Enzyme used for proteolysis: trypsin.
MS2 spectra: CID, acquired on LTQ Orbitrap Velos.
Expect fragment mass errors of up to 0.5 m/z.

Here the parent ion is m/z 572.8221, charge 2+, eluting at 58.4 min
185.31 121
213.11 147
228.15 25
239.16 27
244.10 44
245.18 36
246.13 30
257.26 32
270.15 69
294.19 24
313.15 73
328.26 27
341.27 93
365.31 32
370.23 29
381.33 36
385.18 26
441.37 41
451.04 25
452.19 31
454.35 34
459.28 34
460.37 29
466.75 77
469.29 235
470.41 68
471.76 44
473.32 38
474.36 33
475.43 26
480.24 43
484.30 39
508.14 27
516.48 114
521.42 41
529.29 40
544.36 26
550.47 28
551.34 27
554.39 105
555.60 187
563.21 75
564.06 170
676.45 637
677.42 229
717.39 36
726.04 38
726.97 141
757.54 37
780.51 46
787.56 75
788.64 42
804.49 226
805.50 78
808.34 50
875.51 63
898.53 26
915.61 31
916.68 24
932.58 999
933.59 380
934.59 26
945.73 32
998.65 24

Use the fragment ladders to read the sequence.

A precursor at m/z 572.8221 with charge 2+ means a neutral mass of 1143.630 Da.

y-ion series, C-terminus onward, starting at 19.018 (water plus a proton):
y2 294.19: +275.17 = a gap that fits C(+57.02) + D, or F + K/Q, or K/Q + M(+15.99) (order open)
y3 365.31: +71.12 = A
y4 480.24: +114.93 = D
y6 676.45: +196.21 = a gap that fits P + V (order open)
y7 804.49: +128.04 = K/Q
y8 875.51: +71.02 = A
y9 932.58: +57.07 = G
What remains between the final y ion and the whole peptide (MH+)? 212.06 = a gap that fits D + P, or L/I + V (order open)

Reading the b ions from the N-terminus, with a proton (1.007) as the start:
b2 213.11: +212.10 = a gap that fits D + P, or L/I + V (order open)
b3 270.15: +57.04 = G
b4 341.27: +71.12 = A
b5 469.29: +128.02 = K/Q
b 780.51: +311.22 = an unassigned stretch
b 998.65: +218.14 = a gap that fits A + F, or A + M(+15.99), or M + S (order open)
Delta (MH+ - H2O - last b): 127.98 = K/Q

From b 998.65, y 294.19 and the neutral mass: 147.20 = F

Sequence with mass gaps: [212.10]GA(K/Q)[196.21]DAF(K/Q).

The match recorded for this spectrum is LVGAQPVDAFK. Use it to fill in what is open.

Gap 212.10 -> LV (212.152)
Gap 196.21 -> PV (196.121)
Whole peptide: calculated 1143.629 Da, measured 1143.630.

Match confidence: 99%
Peaks accounted for: 185.31 -> a2 | 213.11 -> b2 | 270.15 -> b3 | 294.19 -> y2 | 341.27 -> b4 | 365.31 -> y3 | 441.37 -> a5 | 466.75 -> y9²⁺ | 469.29 -> b5 | 470.41 -> b5 13C | 480.24 -> y4 | 516.48 -> y10²⁺ | 564.06 -> p-H2O²⁺ | 676.45 -> y6 | 677.42 -> y6 13C | 780.51 -> b8 | 804.49 -> y7 | 805.50 -> y7 13C | 875.51 -> y8 | 932.58 -> y9 | 933.59 -> y9 13C | 998.65 -> b10